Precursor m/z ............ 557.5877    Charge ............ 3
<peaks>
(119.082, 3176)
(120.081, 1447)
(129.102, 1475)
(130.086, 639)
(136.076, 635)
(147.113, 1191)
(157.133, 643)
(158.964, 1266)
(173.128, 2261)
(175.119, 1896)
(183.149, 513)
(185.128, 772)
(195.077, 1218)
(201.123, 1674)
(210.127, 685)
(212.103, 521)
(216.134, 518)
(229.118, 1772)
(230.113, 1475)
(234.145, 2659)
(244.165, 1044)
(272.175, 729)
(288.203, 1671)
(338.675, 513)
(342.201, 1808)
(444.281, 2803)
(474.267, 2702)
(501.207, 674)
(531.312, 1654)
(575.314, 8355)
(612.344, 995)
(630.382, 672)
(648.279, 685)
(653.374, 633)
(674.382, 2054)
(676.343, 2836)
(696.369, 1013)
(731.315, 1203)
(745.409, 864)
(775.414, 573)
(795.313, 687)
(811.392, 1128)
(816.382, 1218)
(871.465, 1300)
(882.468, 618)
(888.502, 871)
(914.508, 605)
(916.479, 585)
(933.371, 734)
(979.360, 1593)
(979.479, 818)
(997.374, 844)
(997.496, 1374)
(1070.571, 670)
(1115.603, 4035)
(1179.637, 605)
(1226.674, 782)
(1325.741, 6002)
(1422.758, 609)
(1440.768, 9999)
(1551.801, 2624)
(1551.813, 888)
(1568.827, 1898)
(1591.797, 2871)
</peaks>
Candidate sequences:
1. FSHEFM[Oxidation]DSVTGELR - 99%
Mods: oxidation on M6; Formula: C72H107N19O25S; Mass error: +0.4 ppm; Share of listed intensity explained: 24%; Protein: PEFG-CTERM sorting domain-containing protein (NCAV_1546, A0A2K5ASV0); Protein positions: 75-88; Protein's organism: Candidatus Nitrosocaldus; Observed mass: 1669.741 Da; Residues whose order the peaks leave open: F1-E4, D7-S8, G11-E12
Fragment matches:
120.08  immonium F
175.12  y1
288.20  y2
474.27  y4
501.21  b4
575.31  y5
648.28  b5
674.38  y6
731.32  b6-CH4SO
795.31  b6
933.37  b8-CH4SO
979.36  b8-H2O
997.37  b8

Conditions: organism=Candidatus Nitrosocaldus cavascurensis. The sample: material: cell membrane fraction; medium: freshwater medium with 1 mM ammonium chloride and 1 mM pyruvate; setting: bioreactor batch culture at 68 °C, pH 7.0; extract: n-dodecyl-beta-D-maltoside solubilized membrane proteins, blue-native PAGE gel bands. Protease for the digest: trypsin. The instrument was Q Exactive HF. Peaks come from MaxQuant's processed lists, in which most multiply charged fragments are given as 1+.